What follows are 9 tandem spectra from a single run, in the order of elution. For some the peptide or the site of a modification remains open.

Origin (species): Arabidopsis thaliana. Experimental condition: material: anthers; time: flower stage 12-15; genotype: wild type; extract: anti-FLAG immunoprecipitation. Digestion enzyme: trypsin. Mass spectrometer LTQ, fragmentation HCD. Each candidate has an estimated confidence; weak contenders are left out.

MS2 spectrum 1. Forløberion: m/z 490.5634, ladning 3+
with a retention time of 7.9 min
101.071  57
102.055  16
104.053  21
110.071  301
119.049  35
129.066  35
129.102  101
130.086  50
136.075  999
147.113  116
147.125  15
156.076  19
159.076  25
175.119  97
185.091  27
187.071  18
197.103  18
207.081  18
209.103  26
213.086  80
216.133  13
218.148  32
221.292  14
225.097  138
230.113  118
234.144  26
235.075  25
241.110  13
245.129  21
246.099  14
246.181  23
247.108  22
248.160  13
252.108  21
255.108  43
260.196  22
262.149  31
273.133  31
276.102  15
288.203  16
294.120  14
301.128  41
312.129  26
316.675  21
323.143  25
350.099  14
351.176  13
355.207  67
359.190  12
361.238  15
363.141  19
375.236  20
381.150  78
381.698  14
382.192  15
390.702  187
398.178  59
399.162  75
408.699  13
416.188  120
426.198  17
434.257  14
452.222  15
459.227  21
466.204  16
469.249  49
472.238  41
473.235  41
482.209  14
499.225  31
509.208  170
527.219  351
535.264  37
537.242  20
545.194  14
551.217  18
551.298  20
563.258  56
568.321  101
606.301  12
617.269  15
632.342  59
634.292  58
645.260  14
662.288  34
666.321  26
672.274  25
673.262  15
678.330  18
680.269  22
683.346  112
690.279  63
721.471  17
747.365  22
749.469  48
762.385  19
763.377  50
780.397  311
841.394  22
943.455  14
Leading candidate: HSSSQYPDVNHAK
Assignment confidence: firm
Ion assignments:
* 136.075 = Y immonium
* 527.219 = b5
* 780.397 = y7
* 110.071 = H immonium
* 390.702 = y7²⁺
* 509.208 = b5-H2O
* 225.097 = b2
* 147.113 = y1
* 683.346 = y6
* 568.321 = y5
* 129.102 = y1-H2O
* 213.086 = int(PD)
* 381.150 = b4-H2O
* 399.162 = b4
* 355.207 = y3
* 690.279 = b6
* 634.292 = int(PDVNHA)
* 101.071 = Q immonium
* 563.258 = int(PDVNH)
* 130.086 = y1-NH3
* 763.377 = y7-NH3
* 469.249 = y4
* 255.108 = b5-H2O²⁺
* 472.238 = y8²⁺
* 662.288 = b12²⁺
* 218.148 = y2
* 499.225 = a5
* 185.091 = int(PD-CO)
* 666.321 = y6-NH3
* 312.129 = b3
* 209.103 = int(HA)
* 323.143 = int(NHA)
* 672.274 = b6-H2O
* 252.108 = int(NH)
* 762.385 = y7-H2O
* 197.103 = a2
* 426.198 = int(PDVN)
* 466.204 = int(DVNH)
* 452.222 = y4-NH3
* 382.192 = y7-NH3²⁺
* 673.262 = b6-NH3
* 294.120 = b3-H2O
* 943.455 = y8
* 381.698 = y7-H2O²⁺
* 351.176 = int(VNH)

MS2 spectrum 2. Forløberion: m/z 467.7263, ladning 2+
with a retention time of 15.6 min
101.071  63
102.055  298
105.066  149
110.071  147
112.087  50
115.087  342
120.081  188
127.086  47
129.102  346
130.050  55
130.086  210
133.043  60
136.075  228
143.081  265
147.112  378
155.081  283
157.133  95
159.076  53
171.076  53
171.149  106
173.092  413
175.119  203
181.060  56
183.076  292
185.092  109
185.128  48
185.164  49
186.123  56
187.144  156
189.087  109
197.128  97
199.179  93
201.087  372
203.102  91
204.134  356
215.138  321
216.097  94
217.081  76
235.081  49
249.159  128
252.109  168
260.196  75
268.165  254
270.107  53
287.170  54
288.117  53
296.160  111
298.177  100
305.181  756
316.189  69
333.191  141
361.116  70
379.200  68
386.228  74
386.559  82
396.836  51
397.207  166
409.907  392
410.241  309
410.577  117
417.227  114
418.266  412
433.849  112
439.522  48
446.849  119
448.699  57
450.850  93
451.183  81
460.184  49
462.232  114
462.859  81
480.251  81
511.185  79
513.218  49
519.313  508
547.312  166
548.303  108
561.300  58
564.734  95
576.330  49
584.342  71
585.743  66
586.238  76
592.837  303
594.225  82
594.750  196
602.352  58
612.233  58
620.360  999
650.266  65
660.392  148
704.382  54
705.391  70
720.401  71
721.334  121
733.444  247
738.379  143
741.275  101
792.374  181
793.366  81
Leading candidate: AAAC[+57.0215]EVWK
Assignment confidence: fair
Ion assignments:
* 147.112 = y1
* 129.102 = y1-H2O
* 115.087 = a2
* 102.055 = E immonium
* 143.081 = b2
* 130.086 = y1-NH3
* 792.374 = y6
* 333.191 = y2
* 721.334 = y5
* 133.043 = C(cam) immonium
* 561.300 = y4
* 186.123 = a3

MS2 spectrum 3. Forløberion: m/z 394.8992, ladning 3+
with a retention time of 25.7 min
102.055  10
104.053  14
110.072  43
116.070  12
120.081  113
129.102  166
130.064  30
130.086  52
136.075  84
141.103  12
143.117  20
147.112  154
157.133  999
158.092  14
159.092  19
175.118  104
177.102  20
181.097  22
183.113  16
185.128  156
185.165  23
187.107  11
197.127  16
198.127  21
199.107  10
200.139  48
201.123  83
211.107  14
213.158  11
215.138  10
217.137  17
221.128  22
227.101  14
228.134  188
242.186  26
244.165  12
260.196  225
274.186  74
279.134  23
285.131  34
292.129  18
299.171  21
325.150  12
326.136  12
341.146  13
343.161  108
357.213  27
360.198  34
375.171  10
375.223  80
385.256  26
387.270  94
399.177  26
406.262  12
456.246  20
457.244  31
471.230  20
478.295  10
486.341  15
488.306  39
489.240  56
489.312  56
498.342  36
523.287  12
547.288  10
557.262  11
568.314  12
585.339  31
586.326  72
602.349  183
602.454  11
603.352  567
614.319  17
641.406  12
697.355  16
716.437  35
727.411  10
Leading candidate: IKDENPVLVR
Assignment confidence: fair
Ion assignments:
* 175.118 = y1
* 387.270 = y3
* 274.186 = y2
* 357.213 = b3
* 242.186 = b2
* 697.355 = b6
* 486.341 = y4
* 158.092 = y1-NH3
* 102.055 = E immonium

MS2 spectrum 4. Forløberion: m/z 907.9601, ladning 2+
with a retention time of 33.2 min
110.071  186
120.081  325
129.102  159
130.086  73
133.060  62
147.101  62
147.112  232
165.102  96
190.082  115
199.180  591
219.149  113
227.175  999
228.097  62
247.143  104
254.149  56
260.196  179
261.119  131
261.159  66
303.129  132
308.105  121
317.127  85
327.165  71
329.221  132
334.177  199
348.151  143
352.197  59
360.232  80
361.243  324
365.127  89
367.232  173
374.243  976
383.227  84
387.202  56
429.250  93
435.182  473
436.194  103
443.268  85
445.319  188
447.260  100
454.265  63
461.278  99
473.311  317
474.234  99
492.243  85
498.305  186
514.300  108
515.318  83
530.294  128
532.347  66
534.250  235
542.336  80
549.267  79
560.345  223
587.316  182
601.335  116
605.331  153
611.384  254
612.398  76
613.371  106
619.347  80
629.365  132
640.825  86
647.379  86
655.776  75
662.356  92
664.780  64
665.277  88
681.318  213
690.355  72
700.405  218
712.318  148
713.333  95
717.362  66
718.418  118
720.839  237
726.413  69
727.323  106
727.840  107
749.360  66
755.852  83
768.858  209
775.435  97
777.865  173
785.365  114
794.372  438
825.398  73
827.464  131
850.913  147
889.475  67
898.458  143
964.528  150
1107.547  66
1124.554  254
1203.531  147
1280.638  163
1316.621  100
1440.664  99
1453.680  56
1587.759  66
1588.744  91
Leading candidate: ILFC[+57.0215]GVC[+57.0215]HTDLHTIK with an M+1 precursor
Assignment confidence: firm
Ion assignments:
* 227.175 = b2
* 374.243 = b3
* 199.180 = a2
* 794.372 = y13²⁺
* 120.081 = F immonium
* 361.243 = y3
* 1124.554 = y9
* 611.384 = y5
* 720.839 = y12²⁺
* 147.112 = y1
* 768.858 = b13-H2O²⁺
* 110.071 = H immonium
* 498.305 = y4
* 260.196 = y2
* 777.865 = b13²⁺
* 1280.638 = y11
* 129.102 = y1-H2O
* 964.528 = y8
* 712.318 = y12-NH3²⁺
* 850.913 = y14²⁺
* 1203.531 = b10
* 898.458 = precursor-H2O²⁺
* 827.464 = y7
* 308.105 = int(FC[+57.0215])
* 785.365 = y13-H2O²⁺
* 1316.621 = b11
* 1440.664 = y12
* 365.127 = int(FC[+57.0215]G)
* 640.825 = y11²⁺
* 317.127 = int(C[+57.0215]GV)
* 825.398 = b14-H2O²⁺
* 130.086 = y1-NH3
* 690.355 = b6
* 726.413 = y6
* 1587.759 = y13
* 261.159 = int(LF)
* 352.197 = int(LHT)
* 1453.680 = b12

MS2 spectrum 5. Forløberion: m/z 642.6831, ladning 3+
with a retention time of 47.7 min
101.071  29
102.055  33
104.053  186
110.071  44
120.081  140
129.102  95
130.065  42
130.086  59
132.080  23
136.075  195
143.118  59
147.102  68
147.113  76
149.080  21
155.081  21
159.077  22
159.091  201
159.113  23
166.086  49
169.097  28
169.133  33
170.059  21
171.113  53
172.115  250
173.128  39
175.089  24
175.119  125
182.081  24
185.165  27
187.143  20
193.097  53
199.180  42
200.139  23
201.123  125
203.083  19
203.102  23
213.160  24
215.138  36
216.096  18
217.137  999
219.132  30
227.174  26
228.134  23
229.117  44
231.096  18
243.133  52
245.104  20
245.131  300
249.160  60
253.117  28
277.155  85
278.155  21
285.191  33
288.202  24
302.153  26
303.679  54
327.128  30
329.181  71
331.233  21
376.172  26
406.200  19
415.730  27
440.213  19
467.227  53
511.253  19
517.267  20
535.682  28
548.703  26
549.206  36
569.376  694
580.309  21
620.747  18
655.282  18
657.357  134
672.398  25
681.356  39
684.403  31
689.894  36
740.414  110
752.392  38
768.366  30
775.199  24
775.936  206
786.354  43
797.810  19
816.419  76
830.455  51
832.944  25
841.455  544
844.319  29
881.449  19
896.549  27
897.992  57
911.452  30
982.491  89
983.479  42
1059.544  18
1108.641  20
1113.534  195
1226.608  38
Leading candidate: MIMATNRPDVLDPALLR
Assignment confidence: firm
Ion assignments:
* 217.137 = a2
* 569.376 = y5
* 841.455 = y15²⁺
* 245.131 = b2
* 775.936 = y14²⁺
* 104.053 = M immonium
* 175.119 = y1
* 201.123 = int(LD-CO)
* 740.414 = y13²⁺
* 897.992 = y16²⁺
* 229.117 = int(LD)
* 199.180 = int(LL-CO)
* 689.894 = y12²⁺
* 285.191 = y5²⁺
* 684.403 = y6
* 169.097 = int(PA)
* 896.549 = y8
* 185.165 = int(VL-CO)
* 227.174 = int(LL)
* 376.172 = b3
* 832.944 = y15-NH3²⁺
* 213.160 = int(VL)
* 175.089 = int(MA-CO)
* 288.202 = y2
* 1108.641 = y10
* 203.083 = int(MA)
* 216.096 = int(TN)

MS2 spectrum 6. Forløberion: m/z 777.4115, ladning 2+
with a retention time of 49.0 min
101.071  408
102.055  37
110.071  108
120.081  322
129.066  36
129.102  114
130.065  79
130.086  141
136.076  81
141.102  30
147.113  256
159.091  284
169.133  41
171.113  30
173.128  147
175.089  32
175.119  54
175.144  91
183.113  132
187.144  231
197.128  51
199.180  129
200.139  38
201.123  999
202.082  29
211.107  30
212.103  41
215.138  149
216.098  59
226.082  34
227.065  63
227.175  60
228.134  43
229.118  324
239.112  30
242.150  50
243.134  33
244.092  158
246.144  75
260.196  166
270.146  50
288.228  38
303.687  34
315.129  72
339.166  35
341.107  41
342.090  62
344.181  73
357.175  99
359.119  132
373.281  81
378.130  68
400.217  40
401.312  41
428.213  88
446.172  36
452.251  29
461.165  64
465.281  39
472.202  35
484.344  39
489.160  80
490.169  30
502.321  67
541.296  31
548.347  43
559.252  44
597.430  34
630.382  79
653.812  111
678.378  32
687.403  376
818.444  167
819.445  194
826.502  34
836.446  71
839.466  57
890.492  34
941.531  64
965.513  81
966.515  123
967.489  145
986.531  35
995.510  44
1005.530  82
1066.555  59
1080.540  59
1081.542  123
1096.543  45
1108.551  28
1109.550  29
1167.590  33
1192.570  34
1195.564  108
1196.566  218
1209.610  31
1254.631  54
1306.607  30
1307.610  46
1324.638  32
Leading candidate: SLVSTVMSASTTTLR
Assignment confidence: firm
Ion assignments:
* 201.123 = b2
* 818.444 = y8-H2O
* 173.128 = a2
* 967.489 = y9
* 183.113 = b2-H2O
* 836.446 = y8
* 1066.555 = y10
* 175.119 = y1
* 1254.631 = y12
* 678.378 = y6

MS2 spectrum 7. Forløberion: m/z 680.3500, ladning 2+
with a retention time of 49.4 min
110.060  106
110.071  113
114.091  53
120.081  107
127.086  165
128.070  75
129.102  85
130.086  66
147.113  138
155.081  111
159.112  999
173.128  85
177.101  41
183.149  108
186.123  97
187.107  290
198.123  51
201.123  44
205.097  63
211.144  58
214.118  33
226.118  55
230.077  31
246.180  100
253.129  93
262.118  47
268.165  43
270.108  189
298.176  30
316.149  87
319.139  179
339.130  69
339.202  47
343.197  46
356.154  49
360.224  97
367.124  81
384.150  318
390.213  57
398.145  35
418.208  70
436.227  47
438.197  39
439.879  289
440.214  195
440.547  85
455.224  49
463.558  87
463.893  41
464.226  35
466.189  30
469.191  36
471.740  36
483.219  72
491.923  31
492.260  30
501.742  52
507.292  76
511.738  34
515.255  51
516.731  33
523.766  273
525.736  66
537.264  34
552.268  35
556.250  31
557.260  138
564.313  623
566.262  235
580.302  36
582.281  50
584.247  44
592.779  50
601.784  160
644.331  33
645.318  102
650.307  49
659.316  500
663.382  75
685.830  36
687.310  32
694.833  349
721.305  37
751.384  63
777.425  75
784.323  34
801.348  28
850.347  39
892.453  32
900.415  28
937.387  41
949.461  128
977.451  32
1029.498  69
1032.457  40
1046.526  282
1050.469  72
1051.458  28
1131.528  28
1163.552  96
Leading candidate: EALPGDNVGFNVK
Assignment confidence: firm
Ion assignments:
* 564.313 = y5
* 384.150 = int(PGDN)
* 1046.526 = y10
* 523.766 = y10²⁺
* 270.108 = int(PGD)
* 319.139 = int(GFN)
* 147.113 = y1
* 120.081 = F immonium
* 246.180 = y2
* 360.224 = y3
* 129.102 = y1-H2O
* 507.292 = y4
* 663.382 = y6
* 777.425 = y7
* 483.219 = int(PGDNV)
* 418.208 = int(NVGF)
* 1029.498 = y10-NH3
* 130.086 = y1-NH3
* 515.255 = y10-NH3²⁺
* 339.202 = int(ALPG)
* 343.197 = y3-NH3
* 268.165 = int(LPG)
* 892.453 = y8

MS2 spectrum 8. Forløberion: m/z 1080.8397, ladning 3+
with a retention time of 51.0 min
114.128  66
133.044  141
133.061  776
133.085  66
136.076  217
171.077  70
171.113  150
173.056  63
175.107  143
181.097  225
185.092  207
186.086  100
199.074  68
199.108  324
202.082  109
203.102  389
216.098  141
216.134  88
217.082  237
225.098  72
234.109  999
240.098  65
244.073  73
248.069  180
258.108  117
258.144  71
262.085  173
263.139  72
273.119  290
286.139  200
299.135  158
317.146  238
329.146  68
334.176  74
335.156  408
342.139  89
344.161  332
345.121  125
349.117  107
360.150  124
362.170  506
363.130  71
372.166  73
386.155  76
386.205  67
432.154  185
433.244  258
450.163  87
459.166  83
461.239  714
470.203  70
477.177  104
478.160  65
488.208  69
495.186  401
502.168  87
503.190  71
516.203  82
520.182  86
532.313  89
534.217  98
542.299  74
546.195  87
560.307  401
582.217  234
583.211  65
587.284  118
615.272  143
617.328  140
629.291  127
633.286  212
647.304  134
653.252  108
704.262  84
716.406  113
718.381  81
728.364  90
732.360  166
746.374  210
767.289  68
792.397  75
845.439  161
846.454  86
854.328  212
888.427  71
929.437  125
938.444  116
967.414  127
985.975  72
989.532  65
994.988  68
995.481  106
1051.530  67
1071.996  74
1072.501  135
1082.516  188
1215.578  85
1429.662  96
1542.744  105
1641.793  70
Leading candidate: GDIPTYVVGVNAELYSHEDTIISNASC[+57.0215]TTN
Assignment confidence: firm
Ion assignments:
* 234.109 = y2
* 133.061 = y1
* 461.239 = int(PTYV)
* 362.170 = int(PTY)
* 335.156 = y3
* 495.186 = y4
* 560.307 = int(PTYVV)
* 344.161 = int(PTY-H2O)
* 273.119 = int(SNA)
* 317.146 = y3-H2O
* 217.082 = y2-NH3
* 582.217 = y5
* 136.076 = Y immonium
* 854.328 = y8
* 746.374 = b7
* 286.139 = b3
* 845.439 = b8
* 216.098 = y2-H2O
* 133.044 = C(cam) immonium
* 617.328 = int(PTYVVG)
* 1072.501 = b20-NH3²⁺
* 647.304 = b6
* 967.414 = y9
* 629.291 = b6-H2O
* 360.150 = int(SNAS)
* 653.252 = y6
* 349.117 = int(SC[+57.0215]T)
* 477.177 = y4-H2O
* 1429.662 = y26²⁺
* 728.364 = b7-H2O
* 450.163 = int(SC[+57.0215]TT)
* 1071.996 = b20-H2O²⁺
* 258.144 = a3
* 767.289 = y7
* 386.205 = int(ISNA)
* 478.160 = y4-NH3
* 173.056 = b2

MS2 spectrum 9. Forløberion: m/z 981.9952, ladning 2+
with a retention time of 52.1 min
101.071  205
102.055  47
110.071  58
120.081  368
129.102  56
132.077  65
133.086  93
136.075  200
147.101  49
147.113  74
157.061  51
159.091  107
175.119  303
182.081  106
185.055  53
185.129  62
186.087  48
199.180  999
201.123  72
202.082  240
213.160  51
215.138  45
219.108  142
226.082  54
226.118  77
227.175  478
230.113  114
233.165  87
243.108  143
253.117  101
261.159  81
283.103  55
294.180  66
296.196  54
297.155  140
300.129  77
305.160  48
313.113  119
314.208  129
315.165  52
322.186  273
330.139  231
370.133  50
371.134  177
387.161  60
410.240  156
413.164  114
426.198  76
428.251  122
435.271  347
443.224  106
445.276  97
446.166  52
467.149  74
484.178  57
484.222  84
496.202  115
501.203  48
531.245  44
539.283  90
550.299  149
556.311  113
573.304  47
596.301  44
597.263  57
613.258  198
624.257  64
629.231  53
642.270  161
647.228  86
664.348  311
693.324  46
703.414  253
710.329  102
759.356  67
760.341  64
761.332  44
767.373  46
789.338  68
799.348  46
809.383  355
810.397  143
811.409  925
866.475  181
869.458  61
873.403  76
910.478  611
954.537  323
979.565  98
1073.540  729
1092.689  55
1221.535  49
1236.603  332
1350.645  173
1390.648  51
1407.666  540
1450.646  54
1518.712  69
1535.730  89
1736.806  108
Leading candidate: LISNQGNYYVFNDIFR
Assignment confidence: firm
Ion assignments:
* 199.180 = a2
* 811.409 = y6
* 1073.540 = y8
* 910.478 = y7
* 1407.666 = y11
* 227.175 = b2
* 120.081 = F immonium
* 435.271 = y3
* 1236.603 = y9
* 175.119 = y1
* 322.186 = y2
* 202.082 = int(SN)
* 330.139 = int(SNQ)
* 101.071 = Q immonium
* 136.075 = Y immonium
* 1350.645 = y10
* 410.240 = b4-H2O
* 550.299 = y4
* 243.108 = int(NQ)
* 297.155 = int(ISN-H2O)
* 314.208 = b3
* 428.251 = b4
* 556.311 = b5
* 1736.806 = y14
* 443.224 = int(ISNQ)
* 539.283 = b5-NH3
* 1535.730 = y12
* 233.165 = int(IF-CO)
* 261.159 = int(IF)
* 300.129 = int(NQG)
* 873.403 = b8-NH3
* 201.123 = int(IS)
* 1518.712 = y12-NH3
* 759.356 = y12-H2O²⁺
* 387.161 = int(SNQG)
* 296.196 = b3-H2O
* 315.165 = int(ISN)
* 1390.648 = y11-NH3
* 305.160 = y2-NH3
* 186.087 = int(QG)
* 596.301 = b6-NH3